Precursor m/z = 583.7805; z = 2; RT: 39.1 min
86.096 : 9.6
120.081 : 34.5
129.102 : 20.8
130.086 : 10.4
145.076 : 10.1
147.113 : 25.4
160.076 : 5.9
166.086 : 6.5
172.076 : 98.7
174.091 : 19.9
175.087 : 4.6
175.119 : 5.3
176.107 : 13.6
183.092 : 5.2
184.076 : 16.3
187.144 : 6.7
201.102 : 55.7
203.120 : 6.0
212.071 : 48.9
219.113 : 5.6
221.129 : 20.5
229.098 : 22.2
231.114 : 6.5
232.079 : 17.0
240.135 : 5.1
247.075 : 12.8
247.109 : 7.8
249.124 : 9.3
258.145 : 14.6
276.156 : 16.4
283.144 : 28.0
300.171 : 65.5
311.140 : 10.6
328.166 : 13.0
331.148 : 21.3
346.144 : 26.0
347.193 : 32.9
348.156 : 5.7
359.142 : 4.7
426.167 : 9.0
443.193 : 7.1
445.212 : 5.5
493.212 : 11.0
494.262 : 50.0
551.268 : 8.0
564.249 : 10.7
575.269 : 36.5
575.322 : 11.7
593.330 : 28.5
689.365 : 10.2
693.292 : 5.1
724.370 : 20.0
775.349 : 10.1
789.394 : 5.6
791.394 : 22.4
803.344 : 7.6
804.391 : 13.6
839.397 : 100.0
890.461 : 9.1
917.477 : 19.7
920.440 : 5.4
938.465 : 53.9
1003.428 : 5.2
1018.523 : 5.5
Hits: no reliable match
Observed mass: 1165.546 Da

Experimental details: The sample originates from Prevotella intermedia ATCC 25611 = DSM 20706. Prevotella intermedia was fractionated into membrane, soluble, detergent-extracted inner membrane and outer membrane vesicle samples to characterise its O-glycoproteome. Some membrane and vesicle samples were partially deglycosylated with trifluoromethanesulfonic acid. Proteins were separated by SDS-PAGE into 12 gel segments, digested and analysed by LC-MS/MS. Experimental condition: strain: ATCC 25611. Protease used: trypsin. Which instrument? Orbitrap Fusion Lumos.